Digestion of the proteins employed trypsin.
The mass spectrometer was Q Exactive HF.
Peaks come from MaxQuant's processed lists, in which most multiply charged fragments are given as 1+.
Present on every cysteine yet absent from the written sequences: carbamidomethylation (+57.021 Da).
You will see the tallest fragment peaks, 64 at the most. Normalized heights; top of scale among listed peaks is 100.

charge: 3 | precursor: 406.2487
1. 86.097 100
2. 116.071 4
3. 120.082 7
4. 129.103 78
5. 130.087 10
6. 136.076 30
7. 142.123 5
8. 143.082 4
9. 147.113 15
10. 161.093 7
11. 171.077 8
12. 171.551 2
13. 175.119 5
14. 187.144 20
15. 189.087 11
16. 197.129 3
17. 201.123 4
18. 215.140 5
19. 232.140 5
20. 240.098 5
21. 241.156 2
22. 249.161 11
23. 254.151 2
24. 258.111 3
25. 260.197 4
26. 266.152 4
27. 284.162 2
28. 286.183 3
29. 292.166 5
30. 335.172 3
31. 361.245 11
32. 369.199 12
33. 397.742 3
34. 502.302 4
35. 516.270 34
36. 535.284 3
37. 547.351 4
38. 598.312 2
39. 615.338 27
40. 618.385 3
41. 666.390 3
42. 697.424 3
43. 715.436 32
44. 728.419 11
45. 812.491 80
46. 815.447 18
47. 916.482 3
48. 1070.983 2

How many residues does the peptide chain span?
11 residues in total.

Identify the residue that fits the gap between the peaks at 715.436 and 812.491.
Gap: 97.055 | Match: proline (P) | Residue mass: 97.053

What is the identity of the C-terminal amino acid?
Residue: lysine (K).

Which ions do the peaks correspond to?
mz,ion
147.11,y1+
260.20,y2+
361.25,y3+
547.35,y5+
618.39,y6+
715.44,y7+
812.49,y8+
502.30,b4+
129.10,y1-H2O+
130.09,y1-NH3+
697.42,y7-H2O+
397.74,y8-H2O++
249.16,a2+
187.14,internal-TL-CO
197.13,internal-TL-H2O
201.12,internal-VT
215.14,internal-TL
266.15,internal-PPA
292.17,internal-YK
86.10,Imm-L/I
136.08,Imm-Y

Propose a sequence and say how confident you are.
{"LYKPPASVTLK": "99%"}

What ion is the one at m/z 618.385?
That's y6+ at m/z 618.385, in other words the last 6 residues (ASVTLK), charge 1+.